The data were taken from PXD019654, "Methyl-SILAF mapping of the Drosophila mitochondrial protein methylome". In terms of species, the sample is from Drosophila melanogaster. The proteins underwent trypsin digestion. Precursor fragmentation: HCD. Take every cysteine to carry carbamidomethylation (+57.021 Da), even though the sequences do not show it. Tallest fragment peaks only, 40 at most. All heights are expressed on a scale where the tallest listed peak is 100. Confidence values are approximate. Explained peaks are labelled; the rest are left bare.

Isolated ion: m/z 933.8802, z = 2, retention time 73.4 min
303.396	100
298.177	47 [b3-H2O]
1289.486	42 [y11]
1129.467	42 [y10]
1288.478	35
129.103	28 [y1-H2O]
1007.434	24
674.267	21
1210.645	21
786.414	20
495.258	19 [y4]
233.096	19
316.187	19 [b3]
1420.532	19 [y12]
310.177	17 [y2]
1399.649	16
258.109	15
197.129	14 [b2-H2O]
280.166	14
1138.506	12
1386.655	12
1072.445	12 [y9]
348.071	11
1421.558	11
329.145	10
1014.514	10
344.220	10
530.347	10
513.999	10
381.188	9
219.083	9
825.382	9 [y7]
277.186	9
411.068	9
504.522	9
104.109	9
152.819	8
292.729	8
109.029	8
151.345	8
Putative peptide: ITTMMCGSCSNENAYK (0.99)
Molecular formula: C73H119N21O28S4; Precursor mass error: +2.3 ppm; Intensity explained: 36%; Bond coverage: 8 of 15; Precursor neutral mass: 1865.746 Da; Residues the ladder does not order: I1-T3, S8-C9, S10-E12, N13-A14, Y15-K16